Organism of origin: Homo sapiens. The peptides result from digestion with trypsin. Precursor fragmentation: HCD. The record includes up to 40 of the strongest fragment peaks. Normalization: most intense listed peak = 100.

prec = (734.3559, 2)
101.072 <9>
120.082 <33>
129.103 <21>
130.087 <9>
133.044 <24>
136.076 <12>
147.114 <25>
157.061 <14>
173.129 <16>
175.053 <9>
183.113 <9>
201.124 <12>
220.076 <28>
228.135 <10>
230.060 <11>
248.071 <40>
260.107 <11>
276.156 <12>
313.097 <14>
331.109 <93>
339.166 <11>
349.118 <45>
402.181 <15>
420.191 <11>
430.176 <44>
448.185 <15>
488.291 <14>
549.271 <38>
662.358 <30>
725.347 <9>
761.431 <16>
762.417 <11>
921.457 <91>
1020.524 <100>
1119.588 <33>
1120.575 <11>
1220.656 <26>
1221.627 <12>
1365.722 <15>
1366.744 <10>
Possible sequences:
  C(cam)STVVC(cam)VIC(cam)LEK (confidence 99%)
Molecular formula: C60H106N16O20S3
Intensity explained: 79%
Bonds covered: 9 of 11
Species: Homo sapiens
Order not shown by the fragments: C1-S2, C9-L10
Ions assigned:
y1-H2O 129.103
y1-NH3 130.087
a1 133.044
y1 147.114
TV-CO internal 173.129
TV-H2O internal 183.113
TV internal 201.124
a2 220.076
b2-H2O 230.060
b2 248.071
VC(cam) internal 260.107
y2 276.156
b3-H2O 331.109
b3 349.118
a4 420.191
b4-H2O 430.176
b4 448.185
y4 549.271
y5 662.358
prec-H2O++ 725.347
y6 761.431
y7 921.457
y8 1020.524
y9 1119.588
y10 1220.656